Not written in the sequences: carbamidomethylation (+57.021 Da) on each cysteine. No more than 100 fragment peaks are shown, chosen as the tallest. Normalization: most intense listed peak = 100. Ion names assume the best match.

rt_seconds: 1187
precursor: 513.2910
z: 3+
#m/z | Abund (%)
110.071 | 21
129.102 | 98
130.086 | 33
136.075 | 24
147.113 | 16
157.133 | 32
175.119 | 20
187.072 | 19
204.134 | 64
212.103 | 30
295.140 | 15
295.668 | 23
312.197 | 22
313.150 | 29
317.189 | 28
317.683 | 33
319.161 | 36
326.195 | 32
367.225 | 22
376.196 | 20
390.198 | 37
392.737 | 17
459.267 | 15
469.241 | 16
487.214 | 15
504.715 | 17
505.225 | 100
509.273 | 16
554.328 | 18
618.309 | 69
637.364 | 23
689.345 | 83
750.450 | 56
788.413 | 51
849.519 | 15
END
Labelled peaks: [(147.113, "y1"), (204.134, "y2"), (319.161, "y3"), (390.198, "y4"), (505.225, "y5"), (618.309, "y6"), (689.345, "y7"), (788.413, "y8"), (554.328, "b5"), (326.195, "b6^2"), (750.450, "b7"), (849.519, "b8"), (129.102, "y1-H2O"), (130.086, "y1-NH3"), (487.214, "y5-H2O"), (317.189, "b6-H2O^2"), (317.683, "b6-NH3^2"), (187.072, "DA internal"), (212.103, "PN internal"), (295.140, "PNT-H2O internal"), (313.150, "PNT internal"), (509.273, "PNTPV internal")]
Suggested sequence: IKPNTPVVAIDADGK, probability 99%
Calculated mass: 1536.8512 Da; Error: +0.0 ppm; Intensity explained: 77%; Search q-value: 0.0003; Order not shown by the fragments: I1-T5

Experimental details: Recorded for this sample: material: biological traces on historical clothing; extract: SDS-PAGE single band, trypsin digest. The proteins had been digested by trypsin. Instrument for these spectra: Orbitrap Astral.